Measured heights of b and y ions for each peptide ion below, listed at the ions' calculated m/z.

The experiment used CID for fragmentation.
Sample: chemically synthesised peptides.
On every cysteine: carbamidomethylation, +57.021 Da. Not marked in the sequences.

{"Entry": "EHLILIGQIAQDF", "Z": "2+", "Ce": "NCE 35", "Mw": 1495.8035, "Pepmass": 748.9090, "data": [[267.109,3.00,"b2+"],[281.113,11.00,"y2+"],[380.193,10.00,"b3+"],[388.737,2.00,"b7++"],[409.172,10.00,"y3+"],[480.209,21.00,"y4+"],[493.277,17.00,"b4+"],[509.308,3.00,"b9++"],[544.827,7.00,"b10++"],[593.293,18.01,"y5+"],[606.361,31.01,"b5+"],[608.856,18.01,"b11++"],[666.370,52.00,"b12++"],[684.388,10.00,"y12++"],[719.445,100.00,"b6+"],[721.352,41.99,"y6+"],[776.466,4.00,"b7+"],[778.373,56.01,"y7+"],[891.457,22.00,"y8+"],[904.525,23.00,"b8+"],[1004.541,23.00,"y9+"],[1017.609,52.98,"b9+"],[1088.646,25.00,"b10+"],[1117.625,2.00,"y10+"],[1216.705,18.99,"b11+"],[1230.709,1.00,"y11+"]]}

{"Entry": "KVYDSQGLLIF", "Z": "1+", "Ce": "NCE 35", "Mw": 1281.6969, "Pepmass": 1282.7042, "data": [[506.261,2.00,"b4+"],[593.293,1.00,"b5+"],[721.352,3.00,"b6+"],[777.451,6.00,"y7+"],[778.373,1.00,"b7+"],[891.457,13.00,"b8+"],[892.477,1.00,"y8+"],[1004.541,40.99,"b9+"],[1117.625,100.00,"b10+"]]}

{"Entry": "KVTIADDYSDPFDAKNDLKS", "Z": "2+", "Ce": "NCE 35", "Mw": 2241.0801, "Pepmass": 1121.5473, "data": [[329.218,2.00,"b3+"],[347.229,2.00,"y3+"],[442.302,2.00,"b4+"],[462.256,3.00,"y4+"],[513.340,3.00,"b5+"],[554.761,3.00,"b10++"],[576.299,6.00,"y5+"],[603.288,1.00,"b11++"],[625.307,1.00,"y11++"],[628.366,18.01,"b6+"],[704.394,7.00,"y6+"],[734.336,1.00,"b13++"],[743.393,22.00,"b7+"],[750.354,2.00,"y13++"],[769.854,3.00,"b14++"],[775.431,37.99,"y7+"],[807.868,4.00,"y14++"],[833.902,2.00,"b15++"],[865.381,5.00,"y15++"],[890.458,8.00,"y8+"],[900.900,2.00,"y16++"],[906.457,8.00,"b8+"],[948.437,24.00,"b17++"],[957.442,4.00,"y17++"],[993.489,8.00,"b9+"],[1004.979,22.00,"b18++"],[1007.966,16.00,"y18++"],[1037.526,2.00,"y9+"],[1057.500,24.00,"y19++"],[1069.026,75.00,"b19++"],[1108.516,100.00,"b10+"],[1134.579,89.99,"y10+"],[1249.606,9.00,"y11+"],[1336.638,8.00,"y12+"],[1352.637,6.00,"b12+"],[1467.664,37.99,"b13+"],[1499.701,22.00,"y13+"],[1538.701,8.00,"b14+"],[1614.728,18.01,"y14+"],[1666.796,8.00,"b15+"],[1729.755,5.00,"y15+"],[1800.792,8.00,"y16+"],[1895.866,11.00,"b17+"],[1913.876,2.00,"y17+"]]}

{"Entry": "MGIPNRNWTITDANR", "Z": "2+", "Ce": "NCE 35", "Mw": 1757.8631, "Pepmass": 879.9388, "data": [[302.153,1.00,"b3+"],[360.199,40.99,"y3+"],[475.226,4.00,"y4+"],[485.240,2.00,"b8++"],[576.274,8.00,"y5+"],[592.306,2.00,"b10++"],[623.818,2.00,"y10++"],[642.830,2.00,"b11++"],[669.350,5.00,"b6+"],[680.839,2.00,"y11++"],[689.358,6.00,"y6+"],[700.343,2.00,"b12++"],[729.366,9.00,"y12++"],[735.862,2.00,"b13++"],[783.393,5.00,"b7+"],[785.908,3.00,"y13++"],[790.405,14.00,"y7+"],[792.883,1.00,"b14++"],[814.419,4.00,"y14++"],[969.472,5.00,"b8+"],[976.485,9.00,"y8+"],[1070.520,4.00,"b9+"],[1090.528,14.00,"y9+"],[1183.604,9.00,"b10+"],[1284.652,7.00,"b11+"],[1399.679,100.00,"b12+"],[1470.716,4.00,"b13+"],[1584.759,11.00,"b14+"]]}

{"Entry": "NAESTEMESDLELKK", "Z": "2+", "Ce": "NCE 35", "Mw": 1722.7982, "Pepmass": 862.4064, "data": [[275.208,5.00,"y2+"],[315.130,13.00,"b3+"],[388.292,14.00,"y3+"],[402.162,5.00,"b4+"],[481.264,1.00,"y8++"],[503.210,4.00,"b5+"],[517.334,12.00,"y4+"],[546.784,4.00,"y9++"],[611.305,6.00,"y10++"],[630.419,52.98,"y5+"],[632.252,10.00,"b6+"],[661.829,10.00,"y11++"],[705.345,52.00,"y12++"],[745.445,20.00,"y6+"],[763.293,8.00,"b7+"],[769.866,74.02,"y13++"],[789.354,3.00,"b14++"],[805.385,35.01,"y14++"],[832.477,66.02,"y7+"],[892.335,9.00,"b8+"],[961.520,60.01,"y8+"],[979.367,3.00,"b9+"],[1092.561,100.00,"y9+"],[1094.394,21.00,"b10+"],[1207.478,6.00,"b11+"],[1221.603,56.01,"y10+"],[1322.651,40.99,"y11+"],[1336.521,13.00,"b12+"],[1409.683,71.00,"y12+"],[1449.605,13.00,"b13+"],[1538.725,16.00,"y13+"],[1577.700,6.00,"b14+"]]}

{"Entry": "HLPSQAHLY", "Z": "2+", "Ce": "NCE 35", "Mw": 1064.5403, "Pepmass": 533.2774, "data": [[182.081,1.00,"y1+"],[251.150,58.98,"b2+"],[252.134,6.00,"y4++"],[295.165,3.00,"y2+"],[386.198,29.00,"b7++"],[432.224,3.00,"y3+"],[442.741,37.99,"b8++"],[464.748,4.00,"y8++"],[634.331,13.00,"b6+"],[771.390,7.00,"b7+"],[815.405,100.00,"y7+"],[928.489,3.00,"y8+"]]}